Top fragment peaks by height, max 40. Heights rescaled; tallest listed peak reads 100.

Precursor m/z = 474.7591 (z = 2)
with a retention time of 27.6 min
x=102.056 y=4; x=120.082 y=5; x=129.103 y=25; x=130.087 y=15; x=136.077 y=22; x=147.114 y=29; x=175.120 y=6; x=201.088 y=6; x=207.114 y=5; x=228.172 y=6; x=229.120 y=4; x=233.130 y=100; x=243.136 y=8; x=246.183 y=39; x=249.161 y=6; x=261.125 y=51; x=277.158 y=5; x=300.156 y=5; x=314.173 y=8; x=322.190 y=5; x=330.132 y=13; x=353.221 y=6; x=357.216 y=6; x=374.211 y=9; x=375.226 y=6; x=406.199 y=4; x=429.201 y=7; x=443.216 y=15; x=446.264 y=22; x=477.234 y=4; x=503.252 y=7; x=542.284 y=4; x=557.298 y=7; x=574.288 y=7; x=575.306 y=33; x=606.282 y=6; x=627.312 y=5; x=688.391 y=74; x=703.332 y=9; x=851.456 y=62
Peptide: PYIEAEVK
Confidence in the match: near certain, 99%
Error: +7.6 ppm
Intensity explained: 94%
Cleavages seen: 7 of 7
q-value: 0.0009
Assignments:
- y1+, 147.114
- y2+, 246.183
- y3+, 375.226
- y4+, 446.264
- y5+, 575.306
- y6+, 688.391
- y7+, 851.456
- b2+, 261.125
- b3+, 374.211
- b4+, 503.252
- b5+, 574.288
- b6+, 703.332
- y1-H2O+, 129.103
- y1-NH3+, 130.087
- y2-H2O+, 228.172
- y3-H2O+, 357.216
- y5-H2O+, 557.298
- a2+, 233.130
- internal-EA, 201.088
- internal-EV, 229.120
- internal-IE, 243.136
- internal-YI-CO, 249.161
- internal-YI, 277.158
- internal-AEV, 300.156
- internal-IEA, 314.173
- internal-EAE, 330.132
- internal-YIE, 406.199
- internal-EAEV, 429.201
- internal-IEAE, 443.216
- internal-YIEA, 477.234
- imm E, 102.056
- imm Y, 136.077

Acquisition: The instrument was Orbitrap Fusion ETD, and the fragmentation method was HCD. Sample: chemically synthesised peptides.